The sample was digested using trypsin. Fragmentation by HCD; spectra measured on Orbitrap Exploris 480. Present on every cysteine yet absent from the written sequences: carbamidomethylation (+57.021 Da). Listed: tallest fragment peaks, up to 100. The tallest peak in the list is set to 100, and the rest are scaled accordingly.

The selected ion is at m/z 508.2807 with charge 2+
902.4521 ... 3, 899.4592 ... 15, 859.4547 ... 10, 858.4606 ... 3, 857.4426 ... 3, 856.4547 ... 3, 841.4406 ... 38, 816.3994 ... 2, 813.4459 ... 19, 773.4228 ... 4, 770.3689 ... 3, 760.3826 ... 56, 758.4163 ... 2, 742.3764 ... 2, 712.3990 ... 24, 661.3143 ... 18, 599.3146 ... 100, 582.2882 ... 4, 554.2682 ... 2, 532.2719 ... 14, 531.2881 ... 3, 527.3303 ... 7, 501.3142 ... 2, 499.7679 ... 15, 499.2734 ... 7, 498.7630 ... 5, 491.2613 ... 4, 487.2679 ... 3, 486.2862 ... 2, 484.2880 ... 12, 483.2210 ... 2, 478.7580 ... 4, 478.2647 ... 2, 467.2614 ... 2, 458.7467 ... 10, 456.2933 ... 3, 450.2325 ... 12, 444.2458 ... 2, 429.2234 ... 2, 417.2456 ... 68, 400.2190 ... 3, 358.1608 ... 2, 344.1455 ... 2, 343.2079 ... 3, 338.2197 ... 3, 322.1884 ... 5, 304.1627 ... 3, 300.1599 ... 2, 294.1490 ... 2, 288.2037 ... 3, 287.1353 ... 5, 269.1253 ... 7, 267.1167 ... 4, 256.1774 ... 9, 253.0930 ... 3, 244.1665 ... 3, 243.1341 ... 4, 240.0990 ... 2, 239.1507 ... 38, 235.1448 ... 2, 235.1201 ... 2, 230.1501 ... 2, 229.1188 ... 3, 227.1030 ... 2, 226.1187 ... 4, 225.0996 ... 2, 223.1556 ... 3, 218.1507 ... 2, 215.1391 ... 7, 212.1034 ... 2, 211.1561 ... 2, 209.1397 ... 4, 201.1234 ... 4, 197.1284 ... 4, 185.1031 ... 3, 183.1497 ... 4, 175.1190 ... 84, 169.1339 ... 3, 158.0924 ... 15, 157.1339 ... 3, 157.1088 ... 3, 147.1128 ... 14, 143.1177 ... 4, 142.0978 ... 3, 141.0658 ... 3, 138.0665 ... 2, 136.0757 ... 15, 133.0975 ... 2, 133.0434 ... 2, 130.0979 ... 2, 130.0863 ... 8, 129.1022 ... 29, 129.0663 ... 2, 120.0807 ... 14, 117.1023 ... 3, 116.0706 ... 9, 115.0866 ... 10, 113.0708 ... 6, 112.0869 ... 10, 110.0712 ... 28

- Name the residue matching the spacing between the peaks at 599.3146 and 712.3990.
  Observed 113.0844, residue mass 113.0841, matched to leucine or isoleucine (L/I).

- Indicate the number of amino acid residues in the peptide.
  It has 8 residues.

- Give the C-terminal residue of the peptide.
  Residue: arginine (R).

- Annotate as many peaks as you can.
  175.1190 [y1], 304.1627 [y2], 417.2456 [y3], 532.2719 [y4], 661.3143 [y5], 760.3826 [y6], 458.7467 [y7^2+], 256.1774 [b2], 484.2880 [b4], 599.3146 [b5], 300.1599 [b5^2+], 712.3990 [b6], 841.4406 [b7], 157.1088 [y1-H2O], 158.0924 [y1-NH3], 287.1353 [y2-NH3], 400.2190 [y3-NH3], 742.3764 [y6-H2O], 899.4592 [y7-NH3], 450.2325 [y7-NH3^2+], 239.1507 [b2-NH3], 338.2197 [b3-NH3], 467.2614 [b4-NH3], 582.2882 [b5-NH3], 456.2933 [a4], 813.4459 [a7], 499.2734 [parent-H2O^2+], 499.7679 [parent-NH3^2+], 201.1234 [int. VE-CO], 215.1391 [int. LE-CO], 229.1188 [int. VE], 243.1341 [int. LE], 344.1455 [int. VED], 358.1608 [int. EDL], 112.0869 [Imm-R-NH3]

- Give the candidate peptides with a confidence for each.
  VRVEDLER
Probability correct: 99%

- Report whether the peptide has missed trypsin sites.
  1, namely after R2.

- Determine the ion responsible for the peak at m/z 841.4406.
  m/z 841.4406 = b7; the first 7 residues (VRVEDLE), charge 1+.

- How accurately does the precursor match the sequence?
  The theoretical value, m/z 508.2802, yields a relative error of +1.0 ppm.